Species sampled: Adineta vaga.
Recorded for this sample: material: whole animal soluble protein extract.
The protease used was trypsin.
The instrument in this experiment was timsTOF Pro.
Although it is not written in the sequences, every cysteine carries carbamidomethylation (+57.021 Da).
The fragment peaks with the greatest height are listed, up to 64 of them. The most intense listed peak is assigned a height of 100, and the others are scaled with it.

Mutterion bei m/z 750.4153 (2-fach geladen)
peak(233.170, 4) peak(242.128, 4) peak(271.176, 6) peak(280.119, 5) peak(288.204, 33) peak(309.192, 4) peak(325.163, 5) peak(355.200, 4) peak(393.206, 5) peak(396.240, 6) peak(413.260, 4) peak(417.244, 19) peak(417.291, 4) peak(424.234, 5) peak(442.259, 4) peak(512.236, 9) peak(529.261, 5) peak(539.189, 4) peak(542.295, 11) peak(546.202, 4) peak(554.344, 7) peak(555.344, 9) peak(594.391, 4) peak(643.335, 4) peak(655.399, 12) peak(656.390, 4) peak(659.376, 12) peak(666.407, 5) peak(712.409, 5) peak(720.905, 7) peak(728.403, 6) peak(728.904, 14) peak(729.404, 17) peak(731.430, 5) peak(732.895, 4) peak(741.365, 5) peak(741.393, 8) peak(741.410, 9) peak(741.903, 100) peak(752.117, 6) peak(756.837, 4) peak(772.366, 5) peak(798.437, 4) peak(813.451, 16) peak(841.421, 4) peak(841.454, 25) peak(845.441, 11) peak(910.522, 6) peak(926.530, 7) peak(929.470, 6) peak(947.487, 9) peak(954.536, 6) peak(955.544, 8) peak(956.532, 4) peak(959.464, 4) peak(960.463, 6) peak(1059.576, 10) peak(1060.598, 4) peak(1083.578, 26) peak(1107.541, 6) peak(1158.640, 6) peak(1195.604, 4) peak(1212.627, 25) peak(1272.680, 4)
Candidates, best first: {"RANVITGELEELR": "very strong"}
Modifications: none
Precursor mass error: +3.8 ppm
Share of listed intensity explained: 59%
Bonds covered: 10 of 12
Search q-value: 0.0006
Neutral mass: 1498.816 Da
Labelled peaks:
peak(233.170, 4) [n/a] peak(242.128, 4) [n/a] peak(271.176, 6) [y2-NH3] peak(280.119, 5) [n/a] peak(288.204, 33) [y2] peak(309.192, 4) [n/a] peak(325.163, 5) [b3-NH3] peak(355.200, 4) [n/a] peak(393.206, 5) [n/a] peak(396.240, 6) [n/a] peak(413.260, 4) [n/a] peak(417.244, 19) [y3] peak(417.291, 4) [n/a] peak(424.234, 5) [b4-NH3] peak(442.259, 4) [n/a] peak(512.236, 9) [n/a] peak(529.261, 5) [y4-NH3] peak(539.189, 4) [n/a] peak(542.295, 11) [b10²⁺] peak(546.202, 4) [n/a] peak(554.344, 7) [b5] peak(555.344, 9) [n/a] peak(594.391, 4) [n/a] peak(643.335, 4) [n/a] peak(655.399, 12) [b6] peak(656.390, 4) [n/a] peak(659.376, 12) [y5] peak(666.407, 5) [n/a] peak(712.409, 5) [b7] peak(720.905, 7) [n/a] peak(728.403, 6) [n/a] peak(728.904, 14) [n/a] peak(729.404, 17) [n/a] peak(731.430, 5) [n/a] peak(732.895, 4) [n/a] peak(741.365, 5) [n/a] peak(741.393, 8) [n/a] peak(741.410, 9) [parent-H2O²⁺] peak(741.903, 100) [parent-NH3²⁺] peak(752.117, 6) [n/a] peak(756.837, 4) [n/a] peak(772.366, 5) [n/a] peak(798.437, 4) [n/a] peak(813.451, 16) [n/a] peak(841.421, 4) [n/a] peak(841.454, 25) [b8] peak(845.441, 11) [y7] peak(910.522, 6) [n/a] peak(926.530, 7) [n/a] peak(929.470, 6) [y8-NH3] peak(947.487, 9) [n/a] peak(954.536, 6) [b9] peak(955.544, 8) [n/a] peak(956.532, 4) [n/a] peak(959.464, 4) [n/a] peak(960.463, 6) [n/a] peak(1059.576, 10) [y9] peak(1060.598, 4) [n/a] peak(1083.578, 26) [b10] peak(1107.541, 6) [n/a] peak(1158.640, 6) [y10] peak(1195.604, 4) [b11-NH3] peak(1212.627, 25) [b11] peak(1272.680, 4) [y11]